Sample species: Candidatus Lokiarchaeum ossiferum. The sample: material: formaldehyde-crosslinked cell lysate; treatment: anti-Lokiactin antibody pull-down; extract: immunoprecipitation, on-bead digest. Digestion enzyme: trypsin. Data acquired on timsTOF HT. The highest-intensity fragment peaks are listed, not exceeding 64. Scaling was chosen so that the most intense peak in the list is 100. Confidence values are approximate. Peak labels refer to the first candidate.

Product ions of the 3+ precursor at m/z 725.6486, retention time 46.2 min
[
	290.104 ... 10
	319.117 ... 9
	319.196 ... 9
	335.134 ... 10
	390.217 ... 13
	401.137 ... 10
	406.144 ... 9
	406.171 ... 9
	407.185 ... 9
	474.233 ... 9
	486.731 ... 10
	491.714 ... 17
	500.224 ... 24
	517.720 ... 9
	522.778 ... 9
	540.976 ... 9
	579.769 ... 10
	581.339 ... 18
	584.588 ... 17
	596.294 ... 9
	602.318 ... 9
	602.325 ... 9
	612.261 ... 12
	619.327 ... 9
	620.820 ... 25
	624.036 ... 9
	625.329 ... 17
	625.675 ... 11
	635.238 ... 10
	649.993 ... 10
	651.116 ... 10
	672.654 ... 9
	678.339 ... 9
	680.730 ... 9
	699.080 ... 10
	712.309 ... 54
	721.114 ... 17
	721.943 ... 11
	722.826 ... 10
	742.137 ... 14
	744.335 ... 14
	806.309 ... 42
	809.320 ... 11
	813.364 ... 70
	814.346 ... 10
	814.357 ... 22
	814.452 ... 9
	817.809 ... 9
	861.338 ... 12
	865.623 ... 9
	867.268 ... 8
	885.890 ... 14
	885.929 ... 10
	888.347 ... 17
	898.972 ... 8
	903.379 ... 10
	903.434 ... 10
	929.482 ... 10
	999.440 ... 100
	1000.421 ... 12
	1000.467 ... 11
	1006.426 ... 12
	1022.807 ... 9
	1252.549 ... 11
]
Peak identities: 319.196 = y3, 712.309 = y6, 813.364 = y7, 407.185 = y7++, 999.440 = y8, 500.224 = y8++, 335.134 = b2, 406.171 = b3, 635.238 = b5, 806.309 = b7, 491.714 = y8-NH3++, 1252.549 = y11-H2O, 888.347 = b8-NH3
Possible sequences: {"[Carbamyl]-QYANDNGVDGVWTYDDATK": "40%"}